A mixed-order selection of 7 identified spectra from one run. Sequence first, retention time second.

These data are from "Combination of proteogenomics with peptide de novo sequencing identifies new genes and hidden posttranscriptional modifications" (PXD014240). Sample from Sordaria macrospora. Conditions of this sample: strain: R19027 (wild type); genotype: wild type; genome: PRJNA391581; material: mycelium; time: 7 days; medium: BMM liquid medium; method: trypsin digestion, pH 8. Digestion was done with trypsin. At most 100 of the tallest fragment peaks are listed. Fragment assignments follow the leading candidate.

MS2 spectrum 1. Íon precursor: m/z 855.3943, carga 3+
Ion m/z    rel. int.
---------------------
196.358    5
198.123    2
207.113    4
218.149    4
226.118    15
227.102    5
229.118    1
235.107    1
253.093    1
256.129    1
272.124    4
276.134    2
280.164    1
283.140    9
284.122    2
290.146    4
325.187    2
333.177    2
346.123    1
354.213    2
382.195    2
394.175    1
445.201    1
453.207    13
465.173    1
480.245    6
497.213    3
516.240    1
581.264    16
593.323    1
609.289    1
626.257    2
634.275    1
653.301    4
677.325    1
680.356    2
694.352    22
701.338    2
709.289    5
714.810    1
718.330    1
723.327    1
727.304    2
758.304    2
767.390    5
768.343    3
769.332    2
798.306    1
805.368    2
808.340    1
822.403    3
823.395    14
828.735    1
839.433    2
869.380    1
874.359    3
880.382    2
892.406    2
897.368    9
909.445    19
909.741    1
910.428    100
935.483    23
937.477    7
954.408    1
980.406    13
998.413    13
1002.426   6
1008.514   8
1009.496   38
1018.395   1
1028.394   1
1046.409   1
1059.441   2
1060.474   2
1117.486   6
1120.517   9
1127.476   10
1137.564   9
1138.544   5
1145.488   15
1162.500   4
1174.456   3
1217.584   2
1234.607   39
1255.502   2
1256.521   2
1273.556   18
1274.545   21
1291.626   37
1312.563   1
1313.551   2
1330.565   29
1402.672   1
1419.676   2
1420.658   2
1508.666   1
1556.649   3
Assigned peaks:
198.123 → internal PQ-CO
226.118 → internal PQ
253.093 → internal HD
272.124 → b3
276.134 → internal FQ
283.140 → internal QGP
290.146 → y2
325.187 → internal PQV
346.123 → internal DET
453.207 → y3
497.213 → internal DPFH
516.240 → b5
581.264 → y4
609.289 → y10-NH3^2+
626.257 → internal PFHDE
653.301 → b6
677.325 → y5-NH3
694.352 → y5
701.338 → y12-H2O^2+
727.304 → internal PFHDET
768.343 → b7
769.332 → b14-H2O^2+
823.395 → y6
869.380 → a8
892.406 → y7-H2O
897.368 → b8
910.428 → y7
980.406 → b9-H2O
998.413 → b9
1009.496 → y8
1120.517 → y9-NH3
1127.476 → b10-H2O
1137.564 → y9
1145.488 → b10
1217.584 → y10-NH3
1234.607 → y10
1256.521 → b11-NH3
1273.556 → b11
1291.626 → y11
1312.563 → b12-H2O
1313.551 → b12-NH3
1330.565 → b12
1402.672 → y12-NH3
1419.676 → y12
Best hit: VGDPFHDETFQGPQVSQ(deam)LQYDR (95%)
RT (min): 62.0

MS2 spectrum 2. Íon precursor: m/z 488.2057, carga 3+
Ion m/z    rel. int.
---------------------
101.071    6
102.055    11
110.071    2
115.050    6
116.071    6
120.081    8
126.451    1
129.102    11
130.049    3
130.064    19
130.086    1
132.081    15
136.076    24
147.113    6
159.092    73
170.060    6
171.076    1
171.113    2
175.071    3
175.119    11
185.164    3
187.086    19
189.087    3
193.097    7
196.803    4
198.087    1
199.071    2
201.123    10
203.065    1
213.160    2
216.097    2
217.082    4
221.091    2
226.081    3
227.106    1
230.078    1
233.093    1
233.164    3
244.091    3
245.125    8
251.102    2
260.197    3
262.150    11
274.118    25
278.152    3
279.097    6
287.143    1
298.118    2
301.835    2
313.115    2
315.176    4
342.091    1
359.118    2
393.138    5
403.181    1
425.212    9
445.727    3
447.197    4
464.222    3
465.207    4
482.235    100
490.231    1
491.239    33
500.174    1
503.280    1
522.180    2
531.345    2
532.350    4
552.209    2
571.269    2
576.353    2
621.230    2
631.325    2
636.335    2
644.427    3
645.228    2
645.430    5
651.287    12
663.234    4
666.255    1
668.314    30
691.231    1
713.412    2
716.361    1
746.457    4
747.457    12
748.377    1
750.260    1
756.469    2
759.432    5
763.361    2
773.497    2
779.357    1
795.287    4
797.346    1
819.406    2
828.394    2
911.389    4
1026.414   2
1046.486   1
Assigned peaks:
102.055 → imm. E
136.076 → imm. Y
159.092 → imm. W
175.119 → y1
193.097 → internal GY-CO
216.097 → internal NE-CO
221.091 → internal GY
226.081 → internal NE-H2O
230.078 → internal DN
233.093 → internal YS-H2O
244.091 → internal NE
245.125 → y2-NH3
251.102 → internal YS
262.150 → y2
274.118 → b2
279.097 → internal YD
359.118 → internal DNE
393.138 → internal YDN
425.212 → y3
447.197 → y7-H2O^2+
464.222 → y4-H2O
465.207 → y4-NH3
482.235 → y4
522.180 → internal YDNE
552.209 → b4
651.287 → y5-NH3
666.255 → b5
668.314 → y5
795.287 → b6
797.346 → y6
911.389 → y7
1026.414 → y8
Best hit: SWYDNEWGYSR (99%)
RT (min): 53.3

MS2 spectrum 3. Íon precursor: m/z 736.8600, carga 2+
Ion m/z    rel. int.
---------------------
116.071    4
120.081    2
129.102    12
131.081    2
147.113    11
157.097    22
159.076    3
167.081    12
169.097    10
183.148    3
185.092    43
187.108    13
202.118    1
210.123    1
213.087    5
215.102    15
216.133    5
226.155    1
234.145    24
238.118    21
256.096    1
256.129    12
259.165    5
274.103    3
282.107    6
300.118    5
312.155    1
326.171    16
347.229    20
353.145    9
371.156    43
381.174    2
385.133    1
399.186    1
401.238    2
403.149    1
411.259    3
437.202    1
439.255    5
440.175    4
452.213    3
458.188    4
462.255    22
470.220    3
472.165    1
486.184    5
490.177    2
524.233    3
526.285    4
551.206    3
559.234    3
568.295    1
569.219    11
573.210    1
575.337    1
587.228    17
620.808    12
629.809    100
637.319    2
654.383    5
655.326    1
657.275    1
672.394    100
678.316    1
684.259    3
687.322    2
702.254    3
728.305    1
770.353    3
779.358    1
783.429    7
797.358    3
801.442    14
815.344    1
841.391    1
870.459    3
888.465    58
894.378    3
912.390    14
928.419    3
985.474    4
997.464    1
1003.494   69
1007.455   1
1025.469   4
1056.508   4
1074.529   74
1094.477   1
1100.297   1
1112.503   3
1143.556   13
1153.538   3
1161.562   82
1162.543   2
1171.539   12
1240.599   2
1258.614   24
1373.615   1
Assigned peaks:
129.102 → y1-H2O
131.081 → internal SA-CO
147.113 → y1
157.097 → internal PS-CO
159.076 → internal SA
167.081 → internal PS-H2O
185.092 → internal PS
187.108 → a2
213.087 → internal DP
215.102 → b2
216.133 → y2-H2O
234.145 → y2
238.118 → internal PSA-H2O
256.129 → internal PSA
274.103 → internal SAD
282.107 → internal DPS-H2O
300.118 → internal DPS
312.155 → b3
326.171 → internal PID
347.229 → y3
371.156 → internal DPSA
381.174 → b4-H2O
399.186 → b4
439.255 → internal PIDL
452.213 → b5-H2O
458.188 → internal PSADS
462.255 → y4
470.220 → b5
526.285 → internal PIDLS
575.337 → y5
587.228 → internal PSADSE
620.808 → y12-H2O^2+
629.809 → y12^2+
654.383 → y6-H2O
672.394 → y6
678.316 → y13-H2O^2+
687.322 → y13^2+
783.429 → y7-H2O
870.459 → y8-H2O
888.465 → y8
985.474 → y9-H2O
1003.494 → y9
1074.529 → y10
1143.556 → y11-H2O
1161.562 → y11
1240.599 → y12-H2O
1258.614 → y12
Best hit: VDPSADSEPIDLSK (99%)
RT (min): 40.1

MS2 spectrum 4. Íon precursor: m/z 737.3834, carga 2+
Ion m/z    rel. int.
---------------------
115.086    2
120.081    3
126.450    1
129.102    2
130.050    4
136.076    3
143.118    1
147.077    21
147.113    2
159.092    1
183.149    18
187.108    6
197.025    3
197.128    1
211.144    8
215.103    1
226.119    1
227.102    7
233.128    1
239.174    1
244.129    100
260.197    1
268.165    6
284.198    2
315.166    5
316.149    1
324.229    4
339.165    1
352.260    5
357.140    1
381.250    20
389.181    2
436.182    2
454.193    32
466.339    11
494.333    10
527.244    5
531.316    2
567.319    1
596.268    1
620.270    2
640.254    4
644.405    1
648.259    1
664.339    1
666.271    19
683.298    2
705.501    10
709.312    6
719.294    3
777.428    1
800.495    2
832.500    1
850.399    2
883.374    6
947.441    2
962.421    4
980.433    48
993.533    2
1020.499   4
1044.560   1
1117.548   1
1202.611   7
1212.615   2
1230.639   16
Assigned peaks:
130.050 → y1-NH3
143.118 → a2
147.077 → y1
183.149 → internal LP-CO
211.144 → internal LP
226.119 → y2-H2O
227.102 → y2-NH3
244.129 → y2
268.165 → internal GLP
284.198 → b3
315.166 → y3
324.229 → internal LPI
339.165 → internal PPGS
357.140 → internal PGSD
381.250 → b4
454.193 → internal PPGSD
466.339 → a5
494.333 → b5
527.244 → y5
832.500 → b9
883.374 → y9
962.421 → y10-H2O
980.433 → y10
1044.560 → b11
1212.615 → b13-H2O
1230.639 → b13
Best hit: LGLPIPPGSDPDAPQ (99%)
RT (min): 76.1

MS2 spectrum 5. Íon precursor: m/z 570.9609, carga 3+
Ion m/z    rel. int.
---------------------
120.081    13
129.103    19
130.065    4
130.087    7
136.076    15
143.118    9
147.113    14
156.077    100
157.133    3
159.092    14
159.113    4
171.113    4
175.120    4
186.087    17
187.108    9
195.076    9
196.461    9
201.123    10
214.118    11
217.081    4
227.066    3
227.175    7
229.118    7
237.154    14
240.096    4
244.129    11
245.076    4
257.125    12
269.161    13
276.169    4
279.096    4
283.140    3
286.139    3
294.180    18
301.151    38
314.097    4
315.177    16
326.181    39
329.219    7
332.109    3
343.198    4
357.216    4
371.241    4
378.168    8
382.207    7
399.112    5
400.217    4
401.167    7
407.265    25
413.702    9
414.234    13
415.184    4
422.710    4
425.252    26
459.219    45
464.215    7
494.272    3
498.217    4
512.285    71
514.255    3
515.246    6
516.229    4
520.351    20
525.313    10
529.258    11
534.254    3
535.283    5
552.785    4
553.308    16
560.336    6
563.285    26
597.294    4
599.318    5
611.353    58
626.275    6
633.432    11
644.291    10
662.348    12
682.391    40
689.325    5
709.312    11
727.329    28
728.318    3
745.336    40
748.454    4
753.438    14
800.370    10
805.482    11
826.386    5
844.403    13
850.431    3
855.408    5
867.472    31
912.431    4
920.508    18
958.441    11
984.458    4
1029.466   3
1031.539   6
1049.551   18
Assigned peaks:
143.118 → internal AV-CO
156.077 → y1
159.113 → internal VS-CO
171.113 → internal AV
186.087 → internal NA
187.108 → internal VS
201.123 → internal TV
214.118 → internal VN
217.081 → internal DT
229.118 → internal LD
244.129 → internal SVG
257.125 → internal NAA
269.161 → y2
283.140 → b3-H2O
301.151 → b3
314.097 → internal DDT-H2O
326.181 → y3
332.109 → internal DDT
343.198 → internal VSVG
357.216 → internal AVSV
414.234 → b4
415.184 → internal ALDD
425.252 → y4
494.272 → y5-H2O
512.285 → y5
529.258 → b5
611.353 → y6
626.275 → b6-H2O
644.291 → b6
682.391 → y7
727.329 → b7-H2O
728.318 → b7-NH3
745.336 → b7
753.438 → y8
826.386 → b8-H2O
844.403 → b8
850.431 → y9-NH3
867.472 → y9
958.441 → b9
Best hit: TQALDDTVNAAVSVGIH (99%)
RT (min): 61.1

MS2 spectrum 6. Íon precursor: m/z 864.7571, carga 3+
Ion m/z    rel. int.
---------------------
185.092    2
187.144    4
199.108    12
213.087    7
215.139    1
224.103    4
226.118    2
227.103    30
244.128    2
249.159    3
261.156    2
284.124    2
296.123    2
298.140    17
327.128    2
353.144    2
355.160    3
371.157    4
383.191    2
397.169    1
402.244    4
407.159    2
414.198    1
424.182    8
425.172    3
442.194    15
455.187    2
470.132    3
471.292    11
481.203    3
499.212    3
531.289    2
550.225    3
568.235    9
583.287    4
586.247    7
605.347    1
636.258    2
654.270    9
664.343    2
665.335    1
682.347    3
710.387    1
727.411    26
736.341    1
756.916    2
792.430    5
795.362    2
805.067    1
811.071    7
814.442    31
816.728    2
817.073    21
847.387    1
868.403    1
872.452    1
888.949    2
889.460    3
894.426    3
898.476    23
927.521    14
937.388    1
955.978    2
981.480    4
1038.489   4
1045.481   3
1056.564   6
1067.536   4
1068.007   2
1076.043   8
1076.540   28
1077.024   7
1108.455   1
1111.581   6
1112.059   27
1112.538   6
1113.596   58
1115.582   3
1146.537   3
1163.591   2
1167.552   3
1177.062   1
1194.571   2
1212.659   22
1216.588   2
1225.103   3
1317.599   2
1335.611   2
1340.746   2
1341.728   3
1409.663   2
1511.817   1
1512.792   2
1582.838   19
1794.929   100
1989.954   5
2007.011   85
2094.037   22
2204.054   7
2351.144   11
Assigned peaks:
185.092 → internal SP
199.108 → internal PE-CO
213.087 → internal PD
224.103 → b3-H2O
227.103 → internal PE
284.124 → internal PDA
298.140 → internal PEA
353.144 → b4-H2O
355.160 → internal PEAG
371.157 → b4
397.169 → internal SPDP
402.244 → y3
414.198 → a5
424.182 → b5-H2O
442.194 → b5
455.187 → internal PDAGN
481.203 → b6-H2O
499.212 → b6
531.289 → y4
568.235 → b7-H2O
583.287 → internal PDAGNK
586.247 → b7
710.387 → y6-NH3
727.411 → y6
814.442 → y7
888.949 → y17-H2O^2+
889.460 → y17-NH3^2+
927.521 → y8
1056.564 → y9
1067.536 → y21-NH3^2+
1076.043 → y21^2+
1113.596 → y10
1167.552 → y23-NH3^2+
1212.659 → y11
1340.746 → y12
1511.817 → y14
1582.838 → y15
1794.929 → y17
1989.954 → y19-NH3
2007.011 → y19
2094.037 → y20
2351.144 → y23
Best hit: GSPEAGSPDPDAGNKVGEISPVEQVR (99%)
RT (min): 41.1

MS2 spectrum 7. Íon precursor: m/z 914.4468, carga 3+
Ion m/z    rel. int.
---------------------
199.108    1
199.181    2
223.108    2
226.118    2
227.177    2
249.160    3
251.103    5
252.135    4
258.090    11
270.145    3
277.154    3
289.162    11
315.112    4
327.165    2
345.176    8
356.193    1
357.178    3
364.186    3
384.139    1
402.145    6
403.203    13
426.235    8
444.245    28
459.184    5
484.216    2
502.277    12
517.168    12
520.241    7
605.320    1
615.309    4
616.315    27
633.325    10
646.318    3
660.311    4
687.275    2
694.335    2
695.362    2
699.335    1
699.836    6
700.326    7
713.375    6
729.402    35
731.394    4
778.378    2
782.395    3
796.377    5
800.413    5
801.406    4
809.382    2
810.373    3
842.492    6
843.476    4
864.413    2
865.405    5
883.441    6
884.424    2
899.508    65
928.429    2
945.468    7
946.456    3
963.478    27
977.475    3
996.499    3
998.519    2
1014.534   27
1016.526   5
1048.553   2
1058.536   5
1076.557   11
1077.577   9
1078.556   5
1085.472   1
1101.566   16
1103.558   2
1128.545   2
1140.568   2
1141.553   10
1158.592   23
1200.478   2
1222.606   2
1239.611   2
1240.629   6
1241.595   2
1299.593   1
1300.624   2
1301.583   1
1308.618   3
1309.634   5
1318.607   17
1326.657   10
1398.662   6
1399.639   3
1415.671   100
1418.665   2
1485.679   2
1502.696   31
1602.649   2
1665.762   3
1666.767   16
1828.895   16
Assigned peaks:
199.108 → internal PT
199.181 → internal IL-CO
223.108 → internal SY-CO
227.177 → internal IL
249.160 → internal YI-CO
251.103 → internal SY
252.135 → internal PTA-H2O
258.090 → internal PC(cam)
270.145 → internal PTA
277.154 → internal YI
289.162 → y2
315.112 → internal PC(cam)G
327.165 → b3-H2O
345.176 → b3
357.178 → internal PTAS
364.186 → internal SYI
402.145 → internal SPC(cam)G
403.203 → y3
426.235 → b4-H2O
444.245 → b4
502.277 → y4
517.168 → internal PC(cam)GSN(deam)
520.241 → internal PTASY
616.315 → y5
633.325 → internal PTASYI
695.362 → b7-H2O
699.335 → y13-H2O^2+
713.375 → b7
729.402 → y6
782.395 → b8-H2O
800.413 → b8
842.492 → y7
864.413 → b16^2+
899.508 → y8
945.468 → b9-H2O
946.456 → b9-NH3
963.478 → b9
1014.534 → y9
1058.536 → b10-H2O
1076.557 → b10
1101.566 → y10
1140.568 → y11-H2O
1141.553 → y11-NH3
1158.592 → y11
1222.606 → b11-NH3
1239.611 → b11
1300.624 → y12-H2O
1301.583 → y12-NH3
1309.634 → b12-NH3
1318.607 → y12
1326.657 → b12
1398.662 → y13-NH3
1415.671 → y13
1485.679 → y14-NH3
1502.696 → y14
1665.762 → y15
Best hit: TDKVPTASYIYSPC(cam)GSN(deam)GILNVNNR (99%)
RT (min): 60.6